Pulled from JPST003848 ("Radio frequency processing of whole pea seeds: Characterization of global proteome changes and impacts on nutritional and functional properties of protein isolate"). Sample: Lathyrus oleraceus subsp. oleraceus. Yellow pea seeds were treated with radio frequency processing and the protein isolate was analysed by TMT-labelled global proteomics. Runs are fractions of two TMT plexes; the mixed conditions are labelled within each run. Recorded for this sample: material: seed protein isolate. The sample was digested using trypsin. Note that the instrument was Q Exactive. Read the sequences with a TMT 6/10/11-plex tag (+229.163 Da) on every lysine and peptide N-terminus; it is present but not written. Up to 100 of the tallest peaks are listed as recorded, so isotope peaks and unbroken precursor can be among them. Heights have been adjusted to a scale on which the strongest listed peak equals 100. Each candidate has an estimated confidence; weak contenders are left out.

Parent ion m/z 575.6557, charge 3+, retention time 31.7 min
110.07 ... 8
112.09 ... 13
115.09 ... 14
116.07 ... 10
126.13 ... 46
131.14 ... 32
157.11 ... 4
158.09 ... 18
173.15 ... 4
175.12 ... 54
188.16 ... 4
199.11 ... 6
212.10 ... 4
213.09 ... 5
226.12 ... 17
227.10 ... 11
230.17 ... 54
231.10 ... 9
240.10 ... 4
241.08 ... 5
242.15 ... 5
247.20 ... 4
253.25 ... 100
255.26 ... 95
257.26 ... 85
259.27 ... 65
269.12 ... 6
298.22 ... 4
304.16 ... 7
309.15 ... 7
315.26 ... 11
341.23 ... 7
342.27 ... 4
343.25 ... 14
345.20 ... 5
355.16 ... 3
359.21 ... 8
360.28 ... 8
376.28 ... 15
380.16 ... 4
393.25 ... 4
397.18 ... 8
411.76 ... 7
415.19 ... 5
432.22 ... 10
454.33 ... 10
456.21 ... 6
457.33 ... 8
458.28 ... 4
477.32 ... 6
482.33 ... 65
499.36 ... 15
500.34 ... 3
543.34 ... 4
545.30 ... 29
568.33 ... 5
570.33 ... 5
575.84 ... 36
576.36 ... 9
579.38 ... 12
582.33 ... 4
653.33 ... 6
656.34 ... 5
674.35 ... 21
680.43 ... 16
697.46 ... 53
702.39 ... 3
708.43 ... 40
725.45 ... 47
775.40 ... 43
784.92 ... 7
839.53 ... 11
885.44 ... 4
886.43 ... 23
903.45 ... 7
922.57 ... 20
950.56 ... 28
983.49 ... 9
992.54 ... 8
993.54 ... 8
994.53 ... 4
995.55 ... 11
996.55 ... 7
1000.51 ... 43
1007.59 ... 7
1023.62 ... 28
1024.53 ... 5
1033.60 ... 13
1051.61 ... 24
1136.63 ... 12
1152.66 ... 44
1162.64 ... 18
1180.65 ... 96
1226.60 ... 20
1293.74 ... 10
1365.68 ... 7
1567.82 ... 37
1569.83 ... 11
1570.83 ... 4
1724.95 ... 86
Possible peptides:
1. IRPEPQTEIQER, confident
Modifications: only the fixed ones
Elemental formula: C71[13C]4H126N21[15N]O24
Share of listed intensity explained: 61%
Cleavages seen: 10 of 11
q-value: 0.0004
Source protein: Uncharacterized protein (KIW84_058437, A0A9D4X7D9)
Annotation: 175.12 y1 +R, 304.16 y2 +E, 432.22 y3 +Q, 545.30 y4 +I, 674.35 y5 +E, 775.40 y6 +T, 903.45 y7 +Q, 1000.51 y8 +P, 1226.60 y10 +PE, 343.25 b1 +I, 499.36 b2 +R, 725.45 b4 +PE, 411.76 b5²⁺ +P, 950.56 b6 +Q, 1051.61 b7 +T, 1180.65 b8 +E, 1293.74 b9 +I, 157.11 y1-H2O, 158.09 y1-NH3, 415.19 y3-NH3, 656.34 y5-H2O, 885.44 y7-H2O, 886.43 y7-NH3, 983.49 y8-NH3, 1365.68 y11-NH3, 482.33 b2-NH3, 579.38 b3-NH3, 708.43 b4-NH3, 1033.60 b7-H2O, 1162.64 b8-H2O, 702.39 b10-H2O²⁺, 315.26 a1, 697.46 a4, 922.57 a6, 1023.62 a7, 1152.66 a8, 1724.95 prec, 199.11 int PE-CO, 213.09 int TE-H2O, 226.12 int PQ, 227.10 int PE, 231.10 int TE, 242.15 int IQ, 355.16 int EPQ, 456.21 int EPQT, 112.09 R-NH3 immonium, 230.17 cleaved tag, 126.13 reporter ion, 131.14 reporter ion